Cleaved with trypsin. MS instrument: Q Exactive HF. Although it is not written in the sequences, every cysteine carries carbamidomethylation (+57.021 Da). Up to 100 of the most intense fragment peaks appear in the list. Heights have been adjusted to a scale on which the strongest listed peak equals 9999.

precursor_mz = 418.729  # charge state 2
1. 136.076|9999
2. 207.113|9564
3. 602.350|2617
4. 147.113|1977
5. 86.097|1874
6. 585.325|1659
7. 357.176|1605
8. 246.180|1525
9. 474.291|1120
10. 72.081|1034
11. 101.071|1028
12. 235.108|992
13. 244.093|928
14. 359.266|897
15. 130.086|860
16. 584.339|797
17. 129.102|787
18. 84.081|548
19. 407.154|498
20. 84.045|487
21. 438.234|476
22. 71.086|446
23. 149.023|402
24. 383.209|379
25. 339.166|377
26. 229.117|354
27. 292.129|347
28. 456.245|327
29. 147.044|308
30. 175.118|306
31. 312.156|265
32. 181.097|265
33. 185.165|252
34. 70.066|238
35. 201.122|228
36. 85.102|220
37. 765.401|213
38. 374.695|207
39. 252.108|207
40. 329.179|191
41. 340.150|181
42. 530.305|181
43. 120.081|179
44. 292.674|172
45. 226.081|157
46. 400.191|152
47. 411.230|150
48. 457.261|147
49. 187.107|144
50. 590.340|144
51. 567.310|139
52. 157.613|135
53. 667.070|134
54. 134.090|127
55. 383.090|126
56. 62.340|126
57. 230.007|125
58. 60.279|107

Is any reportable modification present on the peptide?
No reportable modification.

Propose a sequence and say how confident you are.
AYQDIVK
Confidence: 99%

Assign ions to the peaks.
147.113 [y1], 246.180 [y2], 359.266 [y3], 474.291 [y4], 602.350 [y5], 383.209 [y6(2+)], 235.108 [b2], 129.102 [y1-H2O], 130.086 [y1-NH3], 457.261 [y4-NH3], 584.339 [y5-H2O], 585.325 [y5-NH3], 292.674 [y5-H2O(2+)], 374.695 [y6-NH3(2+)], 207.113 [a2], 201.122 [internal-DI-CO], 229.117 [internal-DI], 244.093 [internal-QD], 292.129 [internal-YQ], 357.176 [internal-QDI], 407.154 [internal-YQD], 456.245 [internal-QDIV], 72.081 [immonium V], 84.045 [immonium Q-NH3], 84.081 [immonium K-NH3], 86.097 [immonium L/I], 101.071 [immonium Q], 136.076 [immonium Y]

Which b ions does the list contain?
b2.

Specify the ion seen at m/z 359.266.
The peak at m/z 359.266 belongs to y3, i.e. the last 3 residues (IVK), charge 1+.